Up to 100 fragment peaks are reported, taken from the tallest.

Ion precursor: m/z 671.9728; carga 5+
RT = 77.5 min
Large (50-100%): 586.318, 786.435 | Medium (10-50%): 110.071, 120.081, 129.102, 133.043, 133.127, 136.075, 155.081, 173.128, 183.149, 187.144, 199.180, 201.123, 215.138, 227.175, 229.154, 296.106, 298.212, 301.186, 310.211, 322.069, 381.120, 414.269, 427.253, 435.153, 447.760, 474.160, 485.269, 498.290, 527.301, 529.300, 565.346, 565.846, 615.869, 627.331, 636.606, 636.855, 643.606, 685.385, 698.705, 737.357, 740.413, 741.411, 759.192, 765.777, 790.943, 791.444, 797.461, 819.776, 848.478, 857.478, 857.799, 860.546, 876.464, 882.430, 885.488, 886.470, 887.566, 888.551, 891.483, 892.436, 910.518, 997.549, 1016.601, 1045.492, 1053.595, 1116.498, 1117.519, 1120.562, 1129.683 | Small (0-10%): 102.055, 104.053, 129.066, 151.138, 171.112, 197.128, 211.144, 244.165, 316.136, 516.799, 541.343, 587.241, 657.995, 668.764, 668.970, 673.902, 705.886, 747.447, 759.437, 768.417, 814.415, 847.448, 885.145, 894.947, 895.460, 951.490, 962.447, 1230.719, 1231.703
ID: C[Carbamidomethyl]YGLHAFIVPIREIGTHKPLPGITVGDIGPK (very likely, 90%)
Mods: carbamidomethylation on C1; Monoisotopic mass: 3354.8275 Da; Backbone bonds with an ion: 13 of 30; Protein match: Peroxisomal acyl-coenzyme A oxidase 1 (ACOX1, Q15067); Position in protein: 199-229; Organism: Homo sapiens; Measured neutral mass: 3354.828 Da; Stretches of unproven order: C1-G3, L4-H5, A6-I8, P10-L20, P21-G22, P30-K31
Peak identities:
y2	244.17
y3	301.19
y4	414.27
y5	529.30
y6	586.32
y7	685.39
y8	786.44
y11	1053.60
y11 2+	527.30
y22 3+	765.78
b3	381.12
b5 2+	316.14
b8	962.45
b20 3+	768.42
b22 3+	819.78
b23 3+	857.48
y1-H2O	129.10
b11-H2O 2+	627.33
a1	133.04
a2	296.11
internal-IVP	310.21
immonium E	102.06
immonium H	110.07
immonium F	120.08
immonium Y	136.08

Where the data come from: Organism(s): Homo sapiens. Sample details: extract: whole proteome; method: triplex SILAC (light/medium/heavy), basic reversed-phase fractionation, Q Exactive; silac mix: light lenalidomide 1 uM, medium lenalidomide 10 uM, heavy DMSO; fraction: 10. Cleavage enzyme: trypsin. The peptide ions were fragmented by HCD.